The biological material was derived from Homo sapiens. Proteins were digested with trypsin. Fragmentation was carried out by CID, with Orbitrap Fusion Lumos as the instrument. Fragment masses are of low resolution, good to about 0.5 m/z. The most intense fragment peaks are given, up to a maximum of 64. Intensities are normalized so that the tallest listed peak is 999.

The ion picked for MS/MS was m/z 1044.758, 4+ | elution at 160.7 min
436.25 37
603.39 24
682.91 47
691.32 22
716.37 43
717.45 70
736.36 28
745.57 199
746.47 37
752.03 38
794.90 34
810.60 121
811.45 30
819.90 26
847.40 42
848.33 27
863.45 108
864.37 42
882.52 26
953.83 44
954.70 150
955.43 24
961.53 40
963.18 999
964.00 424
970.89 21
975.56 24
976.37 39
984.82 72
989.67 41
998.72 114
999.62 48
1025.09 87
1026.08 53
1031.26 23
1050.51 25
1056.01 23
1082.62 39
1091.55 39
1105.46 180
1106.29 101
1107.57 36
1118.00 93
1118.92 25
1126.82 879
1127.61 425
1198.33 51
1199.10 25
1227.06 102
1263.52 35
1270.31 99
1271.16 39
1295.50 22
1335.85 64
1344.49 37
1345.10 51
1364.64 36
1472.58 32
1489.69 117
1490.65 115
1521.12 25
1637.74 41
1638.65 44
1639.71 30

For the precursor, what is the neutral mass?
It comes to 4175.003 Da, via (m/z − 1.00728) × 4.

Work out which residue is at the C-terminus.
K, lysine.

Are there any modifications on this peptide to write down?
Yes, this peptide has a TMT 6/10/11-plex tag on the N-terminus and a TMT 6/10/11-plex tag on K37.

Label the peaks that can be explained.
y4 (691.32), y6 +GD (863.45), y12 (1489.69), y12^2 (745.57), y13^2 +V (794.90), y17^2 (963.18), y18^2 +A (998.72), y20^2 +VN (1105.46), y21^2 +W (1198.33), y22^2 +G (1227.06), y23^2 +S (1270.31), b4 (603.39), b5 +I (716.37), b6 +M (847.40), b7 +N (961.53), b10 +STN (1263.52), b11 +T (1364.64), b14 +SSV (1637.74), b20^2 (1126.82), b18-H2O^2 (1025.09), b20-H2O^2 or b20-NH3^2 (1118.00), b6+i (848.33), y6+i (864.37), y12+i (1490.65), b14+i (1638.65)

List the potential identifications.
[+229.1629]-NDGSIMNSTNTSSVSGWVNAPPAAVPANTGWGDSNNK[+229.1629] - near certain, 99%

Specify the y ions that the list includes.
y4, y6, y12, y13, y17, y18, y20, y21, y22 and y23.